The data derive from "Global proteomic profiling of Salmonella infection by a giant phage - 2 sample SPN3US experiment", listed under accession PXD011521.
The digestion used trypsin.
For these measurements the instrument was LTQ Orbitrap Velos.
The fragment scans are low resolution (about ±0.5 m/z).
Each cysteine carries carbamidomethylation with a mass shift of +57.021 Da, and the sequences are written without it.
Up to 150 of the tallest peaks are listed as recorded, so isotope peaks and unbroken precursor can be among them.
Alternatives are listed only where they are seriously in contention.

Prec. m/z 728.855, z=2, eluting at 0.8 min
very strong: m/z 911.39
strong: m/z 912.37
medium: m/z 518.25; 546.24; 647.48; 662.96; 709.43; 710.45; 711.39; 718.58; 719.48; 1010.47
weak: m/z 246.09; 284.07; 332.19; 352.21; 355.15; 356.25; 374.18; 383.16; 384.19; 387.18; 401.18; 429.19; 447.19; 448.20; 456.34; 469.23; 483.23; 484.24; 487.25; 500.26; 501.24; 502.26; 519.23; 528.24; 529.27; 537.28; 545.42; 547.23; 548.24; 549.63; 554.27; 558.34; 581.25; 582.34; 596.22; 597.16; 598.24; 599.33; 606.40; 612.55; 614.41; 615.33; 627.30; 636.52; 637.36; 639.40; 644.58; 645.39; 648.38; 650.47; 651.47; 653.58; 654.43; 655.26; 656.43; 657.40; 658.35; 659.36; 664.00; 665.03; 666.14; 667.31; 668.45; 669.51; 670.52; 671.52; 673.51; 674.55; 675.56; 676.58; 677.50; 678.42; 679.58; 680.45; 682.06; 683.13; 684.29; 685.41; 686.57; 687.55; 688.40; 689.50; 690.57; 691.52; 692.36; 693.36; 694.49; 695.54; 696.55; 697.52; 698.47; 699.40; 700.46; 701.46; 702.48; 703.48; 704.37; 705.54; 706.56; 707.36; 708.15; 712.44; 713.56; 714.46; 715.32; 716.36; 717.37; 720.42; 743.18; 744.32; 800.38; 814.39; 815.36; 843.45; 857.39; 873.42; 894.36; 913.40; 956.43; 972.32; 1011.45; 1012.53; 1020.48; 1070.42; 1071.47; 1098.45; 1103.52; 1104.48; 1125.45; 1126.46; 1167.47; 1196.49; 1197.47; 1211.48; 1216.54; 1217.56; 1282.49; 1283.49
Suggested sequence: YPADVPAEINPDR
Confidence: confident
PTMs: none | Elemental formula: C64H97N17O22 | Calculated monoisotopic mass: 1455.6994 Da | Cleavages seen: 11 of 12 | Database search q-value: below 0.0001 | Order not shown by the fragments: A7-E8
Fragment assignments:
387.18,y3
447.19,b4
448.20,b4 M+1
483.23,y4-18
501.24,y4
502.26,y4 M+1
518.25,a5
528.24,b5-18
546.24,b5
547.23,b5 M+1
614.41,y5
647.48,y12(2+)
814.39,y7
843.45,b8
911.39,y8
912.37,y8 M+1
956.43,b9
1010.47,y9
1011.45,y9 M+1
1125.45,y10
1126.46,y10 M+1
1167.47,b11
1196.49,y11
1197.47,y11 M+1
1282.49,b12
1283.49,b12 M+1